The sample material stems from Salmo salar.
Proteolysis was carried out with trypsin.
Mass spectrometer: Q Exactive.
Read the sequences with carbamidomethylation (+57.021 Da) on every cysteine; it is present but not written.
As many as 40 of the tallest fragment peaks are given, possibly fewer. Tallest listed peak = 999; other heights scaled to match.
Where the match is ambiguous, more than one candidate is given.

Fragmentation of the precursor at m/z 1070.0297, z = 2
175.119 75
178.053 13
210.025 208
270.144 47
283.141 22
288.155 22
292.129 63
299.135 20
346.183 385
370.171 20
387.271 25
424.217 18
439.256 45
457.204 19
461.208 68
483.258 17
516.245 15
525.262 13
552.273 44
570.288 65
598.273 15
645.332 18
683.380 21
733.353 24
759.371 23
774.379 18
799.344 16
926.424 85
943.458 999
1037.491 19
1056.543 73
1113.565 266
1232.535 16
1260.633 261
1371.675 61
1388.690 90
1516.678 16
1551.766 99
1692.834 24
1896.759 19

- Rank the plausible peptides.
  ATQSSLYQFGIPSNAIDGNR 99%

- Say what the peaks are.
  y1 175.119 | SSL-H2O internal 270.144 | b3-H2O 283.141 | SSL internal 288.155 | YQ internal 292.129 | PSN internal 299.135 | y3 346.183 | b4-H2O 370.171 | b5-H2O 457.204 | y4 461.208 | PSNAI internal 483.258 | b6-H2O 570.288 | y6 645.332 | b7-H2O 733.353 | y7 759.371 | y9-NH3 926.424 | y9 943.458 | y10 1056.543 | y11 1113.565 | y12 1260.633 | y13-NH3 1371.675 | y13 1388.690 | y14 1551.766

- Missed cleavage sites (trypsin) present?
  Missed sites: 0.

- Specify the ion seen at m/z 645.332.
  mz=645.332; ion=y6; description=the last 6 residues (AIDGNR), charge 1+

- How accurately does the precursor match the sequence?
  That is an error of +2.6 ppm, since the calculated m/z is 1070.0269.